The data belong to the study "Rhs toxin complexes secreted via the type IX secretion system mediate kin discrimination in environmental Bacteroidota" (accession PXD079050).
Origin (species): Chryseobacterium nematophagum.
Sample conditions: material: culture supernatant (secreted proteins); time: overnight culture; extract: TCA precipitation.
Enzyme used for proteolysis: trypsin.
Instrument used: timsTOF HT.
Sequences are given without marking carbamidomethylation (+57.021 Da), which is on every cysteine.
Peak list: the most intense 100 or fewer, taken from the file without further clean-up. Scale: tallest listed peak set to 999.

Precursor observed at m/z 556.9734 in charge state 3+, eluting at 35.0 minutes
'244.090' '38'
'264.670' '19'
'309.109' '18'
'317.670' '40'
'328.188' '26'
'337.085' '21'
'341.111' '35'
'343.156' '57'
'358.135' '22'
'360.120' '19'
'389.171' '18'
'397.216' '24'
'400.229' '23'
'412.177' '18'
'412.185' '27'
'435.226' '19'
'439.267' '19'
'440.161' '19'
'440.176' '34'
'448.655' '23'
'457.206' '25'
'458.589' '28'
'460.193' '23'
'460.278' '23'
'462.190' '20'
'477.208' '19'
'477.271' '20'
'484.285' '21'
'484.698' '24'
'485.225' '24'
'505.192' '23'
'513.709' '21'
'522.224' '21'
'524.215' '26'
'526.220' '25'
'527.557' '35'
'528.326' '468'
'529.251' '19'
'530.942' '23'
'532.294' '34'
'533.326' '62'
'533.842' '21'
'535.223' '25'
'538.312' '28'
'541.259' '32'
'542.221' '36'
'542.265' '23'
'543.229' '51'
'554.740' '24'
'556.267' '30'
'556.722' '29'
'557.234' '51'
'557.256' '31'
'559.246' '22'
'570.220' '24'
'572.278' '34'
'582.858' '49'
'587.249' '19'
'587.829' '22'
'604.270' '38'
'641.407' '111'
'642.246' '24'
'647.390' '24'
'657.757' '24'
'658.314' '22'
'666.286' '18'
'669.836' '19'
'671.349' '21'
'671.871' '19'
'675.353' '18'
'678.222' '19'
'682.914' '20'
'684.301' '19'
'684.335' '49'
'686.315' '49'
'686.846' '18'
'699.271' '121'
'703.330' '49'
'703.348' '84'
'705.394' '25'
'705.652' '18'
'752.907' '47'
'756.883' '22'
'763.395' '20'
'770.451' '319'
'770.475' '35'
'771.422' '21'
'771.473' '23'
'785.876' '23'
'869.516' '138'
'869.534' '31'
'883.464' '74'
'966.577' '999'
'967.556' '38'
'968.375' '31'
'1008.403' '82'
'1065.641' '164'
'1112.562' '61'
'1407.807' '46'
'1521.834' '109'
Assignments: y4²⁺ (264.670) | internal EVV (328.188) | internal NNE (358.135) | internal NNEV (457.206) | y4 (528.326) | y9²⁺ (533.326) | y10²⁺ (582.858) | b5-NH3 (587.249) | b5 (604.270) | y5 (641.407) | y11²⁺ (647.390) | b6-NH3 (686.315) | b6 (703.348) | b13-H2O²⁺ (752.907) | y6 (770.451) | y7 (869.516) | y8 (966.577) | y9 (1065.641) | y12 (1407.807) | y13 (1521.834)
Candidates, best first:
* FNNEVVPVEIPQRK: 0.99
Molecular formula: C75H121N21O22 | Theoretical neutral mass: 1667.8995 Da | Precursor error: -0.7 ppm | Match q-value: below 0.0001 | Precursor neutral mass: 1667.898 Da | Order taken from the database: P11-K14